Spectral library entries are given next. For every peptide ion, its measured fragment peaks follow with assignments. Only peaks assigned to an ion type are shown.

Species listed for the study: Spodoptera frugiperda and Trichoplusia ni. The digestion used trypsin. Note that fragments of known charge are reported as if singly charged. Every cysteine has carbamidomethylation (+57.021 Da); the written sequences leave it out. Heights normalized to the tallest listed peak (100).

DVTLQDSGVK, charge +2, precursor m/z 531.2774
129.102 / 22 <y1-H2O>
130.086 / 13 <y1-NH3>
147.113 / 21 <y1>
187.108 / 100 <a2>
215.103 / 21 <b2>
246.181 / 4 <y2>
298.140 / 15 <b3-H2O>
303.204 / 6 <y3>
316.151 / 6 <b3>
390.235 / 17 <y4>
505.262 / 12 <y5>
615.310 / 5 <y6-H2O>
616.291 / 12 <y6-NH3>
633.321 / 18 <y6>
746.409 / 15 <y7>
847.447 / 26 <y8>
897.426 / 4 <b9-H2O>
Match probability: 99%

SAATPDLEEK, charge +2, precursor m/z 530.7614
129.102 / 32 <y1-H2O>
130.086 / 13 <y1-NH3>
131.082 / 97 <a2>
145.097 / 11 <internal-AT-CO>
147.113 / 24 <y1>
159.076 / 87 <b2>
173.092 / 19 <internal-AT>
185.092 / 15 <internal-PD-CO>
199.108 / 6 <internal-TP>
212.103 / 6 <b3-H2O>
213.087 / 23 <internal-PD>
230.114 / 34 <b3>
243.133 / 6 <internal-LE>
258.145 / 15 <y2-H2O>
276.155 / 17 <y2>
326.170 / 16 <internal-PDL>
331.163 / 7 <b4>
387.188 / 11 <y3-H2O>
405.196 / 9 <y3>
427.220 / 6 <internal-TPDL>
455.213 / 20 <internal-PDLE>
518.282 / 26 <y4>
584.254 / 12 <internal-PDLEE>
633.309 / 14 <y5>
730.361 / 100 <y6>
831.405 / 14 <y7>
884.436 / 16 <y8-H2O>
902.444 / 16 <y8>
Match probability: 99%

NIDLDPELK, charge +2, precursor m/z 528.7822
129.102 / 35 <y1-H2O>
130.086 / 10 <y1-NH3>
147.113 / 20 <y1>
200.139 / 100 <a2>
228.134 / 14 <b2>
242.186 / 5 <y2-H2O>
260.197 / 31 <y2>
340.187 / 17 <internal-PEL>
342.129 / 6 <internal-DPE>
344.143 / 4 <internal-DLD>
455.214 / 4 <internal-LDPE>
486.293 / 71 <y4>
601.322 / 5 <y5>
714.404 / 6 <y6>
829.431 / 23 <y7>
Match probability: 99%

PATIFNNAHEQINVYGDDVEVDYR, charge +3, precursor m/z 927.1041
110.072 / 17 <immonium H>
120.081 / 11 <immonium F>
136.076 / 26 <immonium Y>
141.102 / 36 <a2>
158.093 / 3 <y1-NH3>
169.097 / 42 <b2>
175.119 / 18 <y1>
187.144 / 8 <internal-TI-CO>
197.129 / 4 <internal-TI-H2O>
215.139 / 5 <internal-TI>
228.135 / 5 <internal-IN>
242.150 / 4 <a3>
252.134 / 25 <b3-H2O>
270.145 / 40 <b3>
321.158 / 4 <y2-NH3>
338.182 / 100 <y2>
355.234 / 10 <a4>
365.219 / 9 <b4-H2O>
383.230 / 7 <b4>
436.183 / 3 <y3-NH3>
453.208 / 7 <y3>
552.280 / 7 <y4>
681.322 / 10 <y5>
780.389 / 26 <y6>
895.415 / 20 <y7>
966.473 / 5 <b9>
1010.442 / 7 <y8>
1067.465 / 54 <y9>
1077.508 / 4 <b10-H2O>
1095.526 / 13 <b10>
1195.591 / 8 <a11>
1205.571 / 7 <b11-H2O>
1223.581 / 32 <b11>
1230.527 / 54 <y10>
1329.601 / 10 <y11>
1336.665 / 12 <b12>
1433.695 / 12 <b13-NH3>
1443.646 / 16 <y12>
1450.704 / 18 <b13>
1556.720 / 5 <y13>
1813.828 / 5 <y15>
Match probability: 99%

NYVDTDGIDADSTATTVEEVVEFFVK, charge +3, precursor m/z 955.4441
120.081 / 24 <immonium F>
129.103 / 30 <y1-H2O>
130.086 / 16 <y1-NH3>
136.076 / 23 <immonium Y>
147.113 / 26 <y1>
173.128 / 6 <internal-TV-CO>
187.072 / 4 <internal-DA>
201.123 / 17 <internal-TV>
217.083 / 4 <internal-DT>
229.118 / 24 <internal-ID>
246.180 / 16 <y2>
250.119 / 100 <a2>
259.092 / 5 <internal-EE>
261.090 / 5 <b2-NH3>
277.118 / 7 <internal-EF>
278.113 / 59 <b2>
295.145 / 4 <internal-FF>
302.097 / 7 <internal-DAD>
316.149 / 4 <internal-VDT>
358.162 / 15 <internal-VEE>
376.186 / 8 <internal-VEF>
377.181 / 50 <b3>
389.131 / 6 <internal-DTDG>
393.250 / 17 <y3>
424.187 / 7 <internal-EFF>
457.230 / 7 <internal-VEEV>
492.213 / 6 <b4>
540.317 / 25 <y4>
669.360 / 13 <y5>
768.428 / 21 <y6>
867.494 / 10 <y7>
878.386 / 6 <b8>
993.416 / 4 <b9>
996.539 / 5 <y8>
997.538 / 6 <y8 13C>
1125.588 / 42 <y9>
1179.476 / 4 <b11>
1224.644 / 7 <y10>
1325.696 / 6 <y11>
Match probability: 90%

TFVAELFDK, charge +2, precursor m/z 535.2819
120.081 / 27 <immonium F>
129.102 / 9 <y1-H2O>
130.086 / 6 <y1-NH3>
143.118 / 3 <internal-VA-CO>
147.113 / 12 <y1>
171.113 / 8 <internal-VA>
201.087 / 7 <internal-AE>
215.139 / 8 <internal-EL-CO>
219.149 / 5 <internal-FV-CO>
221.128 / 100 <a2>
225.123 / 1 <internal-EL-H2O>
231.113 / 1 <b2-H2O>
243.134 / 4 <internal-EL>
244.131 / 2 <y2-H2O>
247.144 / 2 <internal-FV>
249.123 / 25 <b2>
262.140 / 14 <y2>
300.155 / 16 <internal-VAE>
314.171 / 9 <internal-AEL>
326.171 / 2 <y5 2+>
348.192 / 2 <b3>
391.197 / 1 <y3-H2O>
409.208 / 17 <y3>
413.239 / 4 <internal-VAEL>
461.239 / 2 <internal-AELF>
522.293 / 10 <y4>
633.325 / 2 <y5-H2O>
651.336 / 6 <y5>
722.371 / 18 <y6>
821.439 / 20 <y7>
Match probability: 99%